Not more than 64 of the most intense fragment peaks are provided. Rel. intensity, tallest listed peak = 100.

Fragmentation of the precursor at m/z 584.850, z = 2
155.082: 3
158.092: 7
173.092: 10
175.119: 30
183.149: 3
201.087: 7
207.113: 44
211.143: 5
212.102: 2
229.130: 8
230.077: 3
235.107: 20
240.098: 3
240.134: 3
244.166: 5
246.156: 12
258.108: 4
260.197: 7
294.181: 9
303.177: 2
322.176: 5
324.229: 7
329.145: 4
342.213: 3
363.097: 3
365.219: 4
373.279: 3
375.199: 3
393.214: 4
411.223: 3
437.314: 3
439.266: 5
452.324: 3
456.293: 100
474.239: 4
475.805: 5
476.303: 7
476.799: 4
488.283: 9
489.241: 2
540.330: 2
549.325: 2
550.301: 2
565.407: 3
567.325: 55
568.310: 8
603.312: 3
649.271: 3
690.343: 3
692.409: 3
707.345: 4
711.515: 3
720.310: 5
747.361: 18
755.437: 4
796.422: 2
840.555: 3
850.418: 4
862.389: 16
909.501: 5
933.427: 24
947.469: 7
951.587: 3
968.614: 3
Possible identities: {"AEQEKPLLIK": "probable, 90%"}
Theoretical neutral mass: 1167.6863 Da
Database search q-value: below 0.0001
From protein: Polyhydroxyalkanoate synthesis repressor PhaR (SPO1294, Q5LTW6)
Residues: 2-11
Observed mass: 1167.685 Da
Identified fragments:
260.197 → y2 +IK
373.279 → y3 +L
711.515 → y6 +KPL
840.555 → y7 +E
968.614 → y8 +Q
549.325 → y9++ +E
201.087 → b2 +AE
329.145 → b3 +Q
796.422 → b7
909.501 → b8 +L
951.587 → y8-NH3
475.805 → y8-H2O++
476.303 → y8-NH3++
540.330 → y9-H2O++
173.092 → a2
Probable co-eluting peptide: AYADGSDLEAR (2+), giving y1 175.119, b2 235.107, y2 246.156, y3 375.199, y4 488.283, y5 603.312, y6 690.343, y7 747.361, y8 862.389, y9 933.427

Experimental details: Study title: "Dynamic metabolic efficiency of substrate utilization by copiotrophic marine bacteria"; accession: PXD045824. The study covers Alteromonas macleodii and Ruegeria pomeroyi DSS-3. Experimental condition: strain: DSS-3; material: cells; medium: glucose + acetate. Peptides were generated by digestion with trypsin. Data were collected on Orbitrap Fusion.